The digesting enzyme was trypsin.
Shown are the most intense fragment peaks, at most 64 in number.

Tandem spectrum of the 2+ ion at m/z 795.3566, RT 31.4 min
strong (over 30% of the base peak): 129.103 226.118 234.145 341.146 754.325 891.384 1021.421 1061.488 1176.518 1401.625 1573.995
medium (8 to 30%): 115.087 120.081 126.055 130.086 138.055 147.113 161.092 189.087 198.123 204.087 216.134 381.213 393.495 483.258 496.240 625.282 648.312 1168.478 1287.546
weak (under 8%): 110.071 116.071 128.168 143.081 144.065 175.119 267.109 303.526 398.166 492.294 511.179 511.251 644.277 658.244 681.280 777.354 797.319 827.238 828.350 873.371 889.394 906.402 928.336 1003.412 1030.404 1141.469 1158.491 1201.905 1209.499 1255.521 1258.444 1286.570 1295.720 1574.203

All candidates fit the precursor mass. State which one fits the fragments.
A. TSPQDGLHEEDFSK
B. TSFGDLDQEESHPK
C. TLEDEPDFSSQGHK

A, namely TSPQDGLHEEDFSK. Looking at matched b and y ions, we get 12 for A, 4 for B and 1 for C.

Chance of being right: 99%
Assigned peaks:
110.071	imm H
120.081	imm F
129.103	y1-H2O
130.086	y1-NH3
147.113	y1
161.092	a2
189.087	b2
198.123	int. PQ-CO
216.134	y2-H2O
226.118	int. PQ
234.145	y2
267.109	int. HE
341.146	int. PQD
381.213	y3
398.166	int. PQDG
496.240	y4
511.179	int. HEED
511.251	int. PQDGL
625.282	y5
644.277	y11-NH3²⁺
648.312	int. PQDGLH
754.325	y6
873.371	y7-H2O
891.384	y7
1061.488	y9
1176.518	y10
1209.499	b11
1286.570	y11-H2O
1287.546	y11-NH3
1401.625	y12